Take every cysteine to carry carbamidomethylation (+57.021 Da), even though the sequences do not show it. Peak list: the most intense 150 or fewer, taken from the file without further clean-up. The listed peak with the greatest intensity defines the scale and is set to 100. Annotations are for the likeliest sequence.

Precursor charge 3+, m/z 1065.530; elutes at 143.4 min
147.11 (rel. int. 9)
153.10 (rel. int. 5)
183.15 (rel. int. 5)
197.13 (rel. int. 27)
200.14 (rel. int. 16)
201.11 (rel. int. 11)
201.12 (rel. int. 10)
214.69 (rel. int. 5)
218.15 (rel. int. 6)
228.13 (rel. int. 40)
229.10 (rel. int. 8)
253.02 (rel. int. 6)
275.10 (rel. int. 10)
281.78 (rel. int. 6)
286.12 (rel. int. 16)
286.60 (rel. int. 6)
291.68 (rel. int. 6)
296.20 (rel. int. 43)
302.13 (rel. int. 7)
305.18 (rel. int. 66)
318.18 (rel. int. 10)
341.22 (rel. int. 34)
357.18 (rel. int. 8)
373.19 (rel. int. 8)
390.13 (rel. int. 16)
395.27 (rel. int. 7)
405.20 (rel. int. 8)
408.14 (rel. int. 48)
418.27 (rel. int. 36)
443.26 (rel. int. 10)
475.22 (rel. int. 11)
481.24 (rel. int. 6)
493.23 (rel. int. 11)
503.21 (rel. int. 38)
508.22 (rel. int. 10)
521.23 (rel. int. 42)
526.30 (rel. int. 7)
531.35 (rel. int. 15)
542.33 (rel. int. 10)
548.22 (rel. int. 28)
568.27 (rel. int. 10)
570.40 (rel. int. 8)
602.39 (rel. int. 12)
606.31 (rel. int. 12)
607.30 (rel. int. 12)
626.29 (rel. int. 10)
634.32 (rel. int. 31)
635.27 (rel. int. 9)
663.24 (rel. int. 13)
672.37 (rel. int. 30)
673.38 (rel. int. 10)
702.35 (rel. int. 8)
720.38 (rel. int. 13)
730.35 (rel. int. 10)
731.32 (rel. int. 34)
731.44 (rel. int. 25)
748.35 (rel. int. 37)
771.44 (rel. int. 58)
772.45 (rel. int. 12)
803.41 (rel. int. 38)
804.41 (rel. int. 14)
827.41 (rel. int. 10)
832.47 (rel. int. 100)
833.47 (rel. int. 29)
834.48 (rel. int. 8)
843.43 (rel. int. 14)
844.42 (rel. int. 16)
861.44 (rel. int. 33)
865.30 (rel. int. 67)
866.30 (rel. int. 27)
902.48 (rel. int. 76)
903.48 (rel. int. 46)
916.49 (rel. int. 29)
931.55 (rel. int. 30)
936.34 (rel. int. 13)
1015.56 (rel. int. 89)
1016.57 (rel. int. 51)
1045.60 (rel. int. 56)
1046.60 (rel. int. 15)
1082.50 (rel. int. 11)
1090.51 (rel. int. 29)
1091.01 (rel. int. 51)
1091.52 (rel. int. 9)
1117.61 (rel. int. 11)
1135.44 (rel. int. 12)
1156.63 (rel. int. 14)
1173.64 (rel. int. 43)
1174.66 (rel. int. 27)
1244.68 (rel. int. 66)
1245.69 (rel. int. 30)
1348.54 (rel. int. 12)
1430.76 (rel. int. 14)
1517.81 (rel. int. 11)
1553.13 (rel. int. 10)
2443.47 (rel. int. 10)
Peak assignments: y1 at 147.11 | y2 at 218.15 | y3 at 305.18 | y4 at 418.27 | y5 at 531.35 | y6 at 602.39 | y7 at 731.44 | y8 at 832.47 | y9 at 931.55 | y10 at 1045.60 | y11 at 1173.64 | y12 at 1244.68 | y14 at 1430.76 | y15 at 1517.81 | y21^2 at 1090.51 | b2 at 197.13 | b3 at 296.20 | b4 at 395.27 | b5 at 542.33 | b8 at 771.44 | b9 at 902.48 | b10 at 1015.56 | y2-H2O at 200.14 | y2-NH3 at 201.12 | y11-NH3 at 1156.63 | internal PM-CO at 201.11 | internal PM at 229.10 | internal PMG at 286.12 | internal TEA at 302.13 | internal PVVF at 443.26 | internal PMGFD at 548.22 | internal PMGFDD at 663.24 | b8 isotope at 772.45 | y8 isotope at 833.47 | y8 2nd isotope at 834.48 | b9 isotope at 903.48 | b10 isotope at 1016.57 | y10 isotope at 1046.60 | y21^2 isotope at 1091.01 | y21^2 2nd isotope at 1091.52 | y12 isotope at 1245.69
Proposed peptide: VPVVFTGAMIPMGFDDSDAAQNVTEALLSAK
How sure: confident
Not ruled out: none close
Theoretical neutral mass: 3193.5675 Da
Share of listed intensity explained: 57%
Backbone bonds with an ion: 21 of 30
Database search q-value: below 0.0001
Measured neutral mass: 3193.568 Da
Order not fixed by the main ion series: V1-P2, T6-A8, P11-D16, D18-A19

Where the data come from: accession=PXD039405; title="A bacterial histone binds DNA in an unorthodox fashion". Digestion of the proteins employed trypsin. Fragmentation was carried out by HCD.